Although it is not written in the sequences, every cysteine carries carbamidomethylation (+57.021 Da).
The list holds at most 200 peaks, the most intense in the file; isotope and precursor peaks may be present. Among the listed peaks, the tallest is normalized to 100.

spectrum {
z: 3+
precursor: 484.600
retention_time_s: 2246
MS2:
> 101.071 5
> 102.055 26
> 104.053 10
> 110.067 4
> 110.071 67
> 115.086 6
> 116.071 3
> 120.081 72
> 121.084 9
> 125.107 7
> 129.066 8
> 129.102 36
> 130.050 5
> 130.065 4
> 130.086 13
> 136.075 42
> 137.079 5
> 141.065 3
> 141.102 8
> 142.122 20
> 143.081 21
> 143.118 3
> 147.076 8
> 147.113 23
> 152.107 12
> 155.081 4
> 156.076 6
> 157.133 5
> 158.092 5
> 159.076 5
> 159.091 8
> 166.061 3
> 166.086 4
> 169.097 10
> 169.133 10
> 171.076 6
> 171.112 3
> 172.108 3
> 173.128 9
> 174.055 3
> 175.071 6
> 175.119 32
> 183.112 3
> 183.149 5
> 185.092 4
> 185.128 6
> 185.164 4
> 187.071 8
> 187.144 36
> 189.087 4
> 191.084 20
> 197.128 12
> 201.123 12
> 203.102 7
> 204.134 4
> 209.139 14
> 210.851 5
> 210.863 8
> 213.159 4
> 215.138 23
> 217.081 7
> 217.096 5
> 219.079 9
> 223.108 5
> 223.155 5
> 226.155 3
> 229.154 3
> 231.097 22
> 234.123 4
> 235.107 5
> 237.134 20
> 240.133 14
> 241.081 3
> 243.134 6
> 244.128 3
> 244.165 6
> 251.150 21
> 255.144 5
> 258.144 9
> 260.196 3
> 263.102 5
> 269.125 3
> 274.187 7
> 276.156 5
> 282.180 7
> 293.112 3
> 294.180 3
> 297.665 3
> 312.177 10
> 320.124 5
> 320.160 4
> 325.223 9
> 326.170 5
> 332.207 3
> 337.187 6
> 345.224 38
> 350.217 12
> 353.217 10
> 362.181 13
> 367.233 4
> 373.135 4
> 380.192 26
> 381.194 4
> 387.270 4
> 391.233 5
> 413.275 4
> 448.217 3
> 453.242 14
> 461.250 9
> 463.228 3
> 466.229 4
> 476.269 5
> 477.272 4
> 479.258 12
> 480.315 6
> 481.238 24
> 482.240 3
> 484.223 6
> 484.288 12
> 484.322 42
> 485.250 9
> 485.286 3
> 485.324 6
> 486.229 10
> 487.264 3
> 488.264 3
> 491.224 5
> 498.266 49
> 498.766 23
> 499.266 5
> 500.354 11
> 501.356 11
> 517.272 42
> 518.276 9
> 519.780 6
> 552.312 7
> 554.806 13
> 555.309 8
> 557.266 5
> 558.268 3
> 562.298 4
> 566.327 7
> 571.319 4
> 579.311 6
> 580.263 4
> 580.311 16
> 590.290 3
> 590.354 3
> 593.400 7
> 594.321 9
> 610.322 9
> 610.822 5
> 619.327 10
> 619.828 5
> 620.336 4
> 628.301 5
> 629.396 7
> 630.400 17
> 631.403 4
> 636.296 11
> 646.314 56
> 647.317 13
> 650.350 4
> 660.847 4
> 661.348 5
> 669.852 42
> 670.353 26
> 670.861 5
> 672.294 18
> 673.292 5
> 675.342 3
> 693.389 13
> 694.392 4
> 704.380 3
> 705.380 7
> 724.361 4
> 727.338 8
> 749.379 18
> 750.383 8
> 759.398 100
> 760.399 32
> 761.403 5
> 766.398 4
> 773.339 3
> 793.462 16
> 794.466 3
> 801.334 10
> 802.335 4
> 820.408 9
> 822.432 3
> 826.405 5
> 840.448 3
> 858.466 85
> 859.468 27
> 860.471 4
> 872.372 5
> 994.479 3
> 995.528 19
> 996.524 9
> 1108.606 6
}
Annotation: 175.119 = y1+, 274.187 = y2+, 345.224 = y3+, 517.272 = y5+, 646.314 = y6+, 759.398 = y7+, 858.466 = y8+, 995.528 = y9+, 498.266 = y9++, 1108.606 = y10+, 554.806 = y10++, 619.327 = y11++, 669.852 = y12++, 215.138 = b2+, 594.321 = b5+, 297.665 = b5++, 693.389 = b6+, 158.092 = y1-NH3+, 628.301 = y6-H2O+, 840.448 = y8-H2O+, 610.322 = y11-H2O++, 660.847 = y12-H2O++, 197.128 = b2-H2O+, 326.170 = b3-H2O+, 187.144 = a2+, 566.327 = a5+, 143.118 = int AV-CO, 159.076 = int EG-CO, 171.112 = int AV, 185.164 = int VI-CO, 187.071 = int EG, 203.102 = int TE-CO, 209.139 = int HV-CO, 213.159 = int VI, 223.155 = int LH-CO, 231.097 = int TE, 237.134 = int HV, 243.134 = int EL, 251.150 = int LH, 350.217 = int LHV, 362.181 = int ELH-H2O, 373.135 = int EGDA, 380.192 = int ELH, 479.258 = int ELHV, 481.238 = int TELH, 102.055 = imm E, 110.071 = imm H, 381.194 = int ELH 13C, 482.240 = int TELH 13C, 498.766 = y9++ 13C, 499.266 = y9++ 13C2, 518.276 = y5+ 13C, 555.309 = y10++ 13C, 610.822 = y11-H2O++ 13C, 619.828 = y11++ 13C, 647.317 = y6+ 13C, 661.348 = y12-H2O++ 13C, 670.353 = y12++ 13C, 670.861 = y12++ 13C2, 694.392 = b6+ 13C, 760.399 = y7+ 13C, 761.403 = y7+ 13C2, 859.468 = y8+ 13C, 860.471 = y8+ 13C2, 996.524 = y9+ 13C
Proposed sequence: LTELHVIEGDAVR
Probability: 0.99
PTMs: none
Molecular formula: C63H106N18O21
Explained intensity: 51%
Backbone bonds with an ion: 11 of 12
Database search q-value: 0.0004
Stretches of unproven order: G9-D10

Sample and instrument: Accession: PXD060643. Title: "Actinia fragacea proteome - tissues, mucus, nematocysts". Sample organism: Actinia fragacea. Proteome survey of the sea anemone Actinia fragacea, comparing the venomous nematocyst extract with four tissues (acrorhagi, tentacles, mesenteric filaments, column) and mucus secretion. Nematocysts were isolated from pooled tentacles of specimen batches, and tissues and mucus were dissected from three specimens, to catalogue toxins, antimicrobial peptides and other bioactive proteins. Digestion enzyme: trypsin. Instrument | Q Exactive HF.